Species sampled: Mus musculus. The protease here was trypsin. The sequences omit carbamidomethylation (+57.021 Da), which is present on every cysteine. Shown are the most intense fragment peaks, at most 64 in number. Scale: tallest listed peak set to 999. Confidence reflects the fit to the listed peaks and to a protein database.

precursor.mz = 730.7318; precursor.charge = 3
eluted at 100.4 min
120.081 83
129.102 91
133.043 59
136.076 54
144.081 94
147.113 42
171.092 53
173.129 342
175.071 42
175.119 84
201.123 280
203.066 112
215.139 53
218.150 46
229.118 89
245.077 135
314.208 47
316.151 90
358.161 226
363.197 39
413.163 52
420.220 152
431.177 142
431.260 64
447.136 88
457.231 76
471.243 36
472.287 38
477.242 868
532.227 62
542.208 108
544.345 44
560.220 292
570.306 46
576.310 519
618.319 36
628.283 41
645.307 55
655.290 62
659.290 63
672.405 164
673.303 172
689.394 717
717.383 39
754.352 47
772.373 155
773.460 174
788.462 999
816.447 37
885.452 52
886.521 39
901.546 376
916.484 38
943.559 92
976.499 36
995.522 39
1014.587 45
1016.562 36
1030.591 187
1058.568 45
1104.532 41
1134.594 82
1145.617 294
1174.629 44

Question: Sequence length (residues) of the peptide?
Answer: A total of 22 residues.

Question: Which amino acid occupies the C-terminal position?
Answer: Lysine [K].

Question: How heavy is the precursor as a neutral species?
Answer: From (m/z − 1.00728) × 3 we get 2189.174 Da.

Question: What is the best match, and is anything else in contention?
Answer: {"TVLTGTKDTVCAGLTGAINVAK": "99%"}

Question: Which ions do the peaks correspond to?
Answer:
147.113 y1+
218.150 y2+
431.260 y4+
544.345 y5+
672.405 y7+
943.559 y10+
472.287 y10++
1014.587 y11+
1174.629 y12+
201.123 b2+
314.208 b3+
816.447 b8+
1016.562 b10+
129.102 y1-H2O+
173.129 a2+
133.043 immonium C(cam)
Another precursor seems to contribute: SDIDEIVLVGGSTR (2+), giving y1+ 175.119, b2+ 203.066, b3+ 316.151, y3+ 363.197, y4+ 420.220, b4+ 431.177, y5+ 477.242, b5+ 560.220, y6+ 576.310, b6+ 673.303, y7+ 689.394, b7+ 772.373, y8+ 788.462, b8+ 885.452, y9+ 901.546, y10+ 1030.591, y11+ 1145.617